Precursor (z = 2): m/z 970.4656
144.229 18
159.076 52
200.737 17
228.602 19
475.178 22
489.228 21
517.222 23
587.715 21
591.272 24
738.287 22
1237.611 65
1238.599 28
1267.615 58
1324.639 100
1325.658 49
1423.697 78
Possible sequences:
1. SSENVVSPSYLSVSAD(cam)NK (prob. 35%)
Neutral mass: 1938.917 Da
Peak assignments:
591.272 → y5
1237.611 → y11
1324.639 → y12
1423.697 → y13
517.222 → b5
489.228 → a5
159.076 → int SA

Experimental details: Material from Flavobacterium johnsoniae was analysed. Sample details: strain: CJ1827 (streptomycin-resistant derivative of ATCC 17061); material: cell lysate; medium: Casitone Yeast Extract (CYE); extract: anti-GFP co-immunoprecipitation after DSSO cross-linking. Proteins were proteolysed with trypsin. Spectra from Q Exactive Plus. Fragment m/z values are singly charged equivalents where a charge could be assigned, and as recorded otherwise.